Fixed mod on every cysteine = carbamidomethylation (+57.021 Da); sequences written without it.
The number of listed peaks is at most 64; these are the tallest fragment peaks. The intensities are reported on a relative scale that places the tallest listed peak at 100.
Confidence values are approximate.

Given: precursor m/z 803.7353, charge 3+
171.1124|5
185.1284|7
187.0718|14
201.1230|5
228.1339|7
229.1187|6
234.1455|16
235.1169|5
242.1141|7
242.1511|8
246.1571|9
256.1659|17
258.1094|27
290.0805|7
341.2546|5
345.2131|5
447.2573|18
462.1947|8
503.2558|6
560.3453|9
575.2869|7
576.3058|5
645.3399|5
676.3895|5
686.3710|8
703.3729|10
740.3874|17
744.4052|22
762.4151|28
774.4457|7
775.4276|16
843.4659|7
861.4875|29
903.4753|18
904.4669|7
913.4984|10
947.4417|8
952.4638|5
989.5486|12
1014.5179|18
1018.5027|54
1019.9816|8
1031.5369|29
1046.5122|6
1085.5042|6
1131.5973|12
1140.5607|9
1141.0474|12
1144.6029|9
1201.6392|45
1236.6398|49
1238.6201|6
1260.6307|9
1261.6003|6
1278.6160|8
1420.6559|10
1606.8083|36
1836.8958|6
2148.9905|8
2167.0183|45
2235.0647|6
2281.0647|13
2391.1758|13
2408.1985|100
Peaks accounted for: 234.1455 is y2 +SK | 447.2573 is y4 +NV | 560.3453 is y5 +I | 774.4457 is y7 +DV | 903.4753 is y8 +E | 1018.5027 is y9 +D | 1131.5973 is y10 +I | 1260.6307 is y11 +E | 1420.6559 is y12 +C | 235.1169 is b2 +HP | 576.3058 is b5 +LVE | 762.4151 is b7 +SV | 861.4875 is b8 +V | 989.5486 is b9 +Q | 575.2869 is b10 2+ +C | 1278.6160 is b11 +E | 645.3399 is b6-H2O | 744.4052 is b7-H2O | 843.4659 is b8-H2O | 1261.6003 is b11-NH3
Top hit: HPLVESVVQCEIDEDVINVSK
Assignment confidence: confident
Elemental formula: C103H169N27O37S; Theoretical neutral mass: 2408.1893 Da; Cleavages seen: 13 of 20; Protein match: Spermidine synthase (srm, F1R3G8); Location: 102-122; Protein's organism: Danio rerio; Measured neutral mass: 2408.184 Da; Order not shown by the fragments: H1-P2, L3-E5, S6-V7, D15-V16, N18-V19, S20-K21

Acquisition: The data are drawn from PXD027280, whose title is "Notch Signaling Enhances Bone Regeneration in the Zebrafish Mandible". Sample from Danio rerio. The study asks how Notch signaling affects bone regeneration after mandibular injury in zebrafish, using pharmacological Notch inhibition and conditional transgenic Notch stimulation. Proteomics of the regenerating mandible tissue was used to examine how Notch shapes the metabolic landscape of the callus. The sample: material: regenerating mandible tissue. The proteins were cleaved with trypsin. The experiment used Q Exactive HF as its mass spectrometer. Fragment m/z values are singly charged equivalents where a charge could be assigned, and as recorded otherwise.